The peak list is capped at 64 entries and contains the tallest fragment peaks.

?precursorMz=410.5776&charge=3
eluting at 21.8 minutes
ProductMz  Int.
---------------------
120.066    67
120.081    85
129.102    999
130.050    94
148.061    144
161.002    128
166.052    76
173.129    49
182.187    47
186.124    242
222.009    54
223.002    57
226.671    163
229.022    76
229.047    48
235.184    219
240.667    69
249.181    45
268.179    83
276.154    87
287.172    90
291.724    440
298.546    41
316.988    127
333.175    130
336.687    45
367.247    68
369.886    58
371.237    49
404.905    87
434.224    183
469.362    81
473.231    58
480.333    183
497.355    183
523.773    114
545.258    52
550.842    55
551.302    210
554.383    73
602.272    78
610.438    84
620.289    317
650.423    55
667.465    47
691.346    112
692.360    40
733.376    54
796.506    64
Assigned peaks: [(620.289, "y6"), (434.224, "y4"), (497.355, "b4"), (480.333, "b4-NH3"), (148.061, "y1"), (333.175, "y3"), (130.050, "y1-H2O"), (287.172, "int TGK"), (276.154, "y2"), (404.905, "precursor-NH3+++"), (610.438, "b5"), (268.179, "b2-NH3"), (469.362, "a4"), (602.272, "y6-H2O"), (240.667, "b4-NH3++"), (367.247, "b3-NH3"), (796.506, "b7"), (733.376, "y7"), (545.258, "y5-H2O"), (667.465, "b6"), (249.181, "b4++")]
Candidates:
1. KRVLLGETGKE | almost certain
Mods: none
Chemical formula: C53H96N16O17
Monoisotopic mass: 1228.7139 Da
Bonds covered: 7 of 10
Taxon: Homo sapiens
Neutral mass: 1228.711 Da
Residues the ladder does not order: K1-L4

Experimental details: The analysed material came from Homo sapiens. Conditions of this sample: material: frontal cortex; clinical group: Alzheimer's disease. Proteolytic enzyme: Lys-N. Instrument: Orbitrap Eclipse (fragmentation by HCD).